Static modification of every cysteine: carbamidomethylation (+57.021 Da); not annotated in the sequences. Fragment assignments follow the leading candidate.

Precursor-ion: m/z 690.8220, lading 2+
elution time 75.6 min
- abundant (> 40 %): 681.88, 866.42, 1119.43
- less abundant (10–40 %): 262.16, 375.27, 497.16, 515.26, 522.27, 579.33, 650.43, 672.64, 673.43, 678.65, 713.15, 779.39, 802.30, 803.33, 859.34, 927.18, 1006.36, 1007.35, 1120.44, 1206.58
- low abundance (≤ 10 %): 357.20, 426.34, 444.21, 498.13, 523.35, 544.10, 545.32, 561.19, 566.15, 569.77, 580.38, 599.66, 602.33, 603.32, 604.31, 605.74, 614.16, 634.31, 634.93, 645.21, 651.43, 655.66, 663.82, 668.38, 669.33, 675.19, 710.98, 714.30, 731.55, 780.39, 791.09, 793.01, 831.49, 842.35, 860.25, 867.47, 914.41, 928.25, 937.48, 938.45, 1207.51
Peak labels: 262.16 (y2); 375.27 (y3); 522.27 (y4); 579.33 (y5); 650.43 (y6); 779.39 (y7); 866.42 (y8); 937.48 (y9); 569.77 (y11++); 634.31 (y12++); 444.21 (b4); 515.26 (b5); 602.33 (b6); 802.30 (b8); 859.34 (b9); 1006.36 (b10); 1119.43 (b11); 1206.58 (b12); 497.16 (b5-H2O); 713.15 (b7-H2O); 842.35 (b9-NH3); 681.88 (precursor-H2O++); 523.35 (y4 isotope); 580.38 (y5 isotope); 651.43 (y6 isotope); 780.39 (y7 isotope); 803.33 (b8 isotope); 860.25 (b9 isotope); 867.47 (y8 isotope); 938.45 (y9 isotope); 1007.35 (b10 isotope); 1120.44 (b11 isotope); 1207.51 (b12 isotope)
Candidate: [+42.0106]-AENSASEAGFISR, probability 99%
Elemental formula: C57H89N17O23
Monoisotopic mass: 1379.6317 Da
Precursor error: -1.6 ppm
Intensity explained: 77%
Protein's organism: Magallana gigas
Precursor neutral mass: 1379.629 Da
Order not shown by the fragments: N3-S4

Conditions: The sample was prepared from Magallana gigas. The sample: material: gill mitochondria; extract: phosphoprotein-enriched mitochondrial proteins. Proteins were proteolysed with trypsin. Fragmentation method: CID. Fragments were measured at unit resolution, so match them within 0.5 m/z.